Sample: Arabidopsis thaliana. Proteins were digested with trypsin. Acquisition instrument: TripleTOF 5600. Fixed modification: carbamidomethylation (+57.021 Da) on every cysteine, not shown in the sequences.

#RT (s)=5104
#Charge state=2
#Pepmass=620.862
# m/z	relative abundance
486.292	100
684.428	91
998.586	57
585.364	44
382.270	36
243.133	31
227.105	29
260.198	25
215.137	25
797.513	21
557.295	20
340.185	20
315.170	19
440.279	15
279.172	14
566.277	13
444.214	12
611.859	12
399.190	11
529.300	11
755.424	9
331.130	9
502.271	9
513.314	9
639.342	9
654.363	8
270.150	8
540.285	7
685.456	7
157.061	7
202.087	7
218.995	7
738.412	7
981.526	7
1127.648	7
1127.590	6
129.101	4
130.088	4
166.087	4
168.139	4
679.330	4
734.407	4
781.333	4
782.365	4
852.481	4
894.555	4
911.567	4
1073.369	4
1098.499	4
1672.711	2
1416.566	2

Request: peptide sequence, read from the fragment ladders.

Precursor m/z 620.862, charge 2+, neutral mass 1239.709 Da.

In the y series, reading runs from the C-terminus and begins at water plus a proton (19.018):
y2 260.198: +241.180 = a gap that fits K + L/I (order open)
y4 486.292: +226.094 = a gap that fits E + P (order open)
y5 585.364: +99.072 = V
y6 684.428: +99.064 = V
y7 797.513: +113.085 = L/I
y8 911.567: +114.054 = N
y9 998.586: +87.019 = S
y10 1127.648: +129.062 = E
Gap from the last y ion to MH+: 113.07 = L/I

For the b series, read from the N-terminus and start from a proton (1.007):
b2 243.133: +242.126 = a gap that fits E + L/I, or K + N (order open)
b4 444.214: +201.081 = a gap that fits N + S (order open)
b5 557.295: +113.081 = L/I
b7 755.424: +198.129 = tentatively V + V
b8 852.481: +97.057 = P
b9 981.526: +129.045 = E
Gap between the last b ion and the whole peptide (MH+, less water): 241.18 = a gap that fits K + L/I (order open)

Combined: LESNLVVPE[241.180 Da]. These steps give only the mass of each gap. L is written for L/I.

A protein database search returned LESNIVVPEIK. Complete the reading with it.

IK weighs 241.179, for the gap of 241.180.
Calculated mass 1239.707 Da; observed 1239.709 Da.

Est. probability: 99%
Fragment ions:
129.101,y1-H2O+
130.088,y1-NH3+
215.137,a2+
243.133,b2+
260.198,y2+
340.185,internal PEI
444.214,b4+
486.292,y4+
529.300,a5+
557.295,b5+
585.364,y5+
611.859,parent-H2O++
639.342,b6-NH3+
684.428,y6+
738.412,b7-NH3+
755.424,b7+
797.513,y7+
852.481,b8+
911.567,y8+
981.526,b9+
998.586,y9+
1127.648,y10+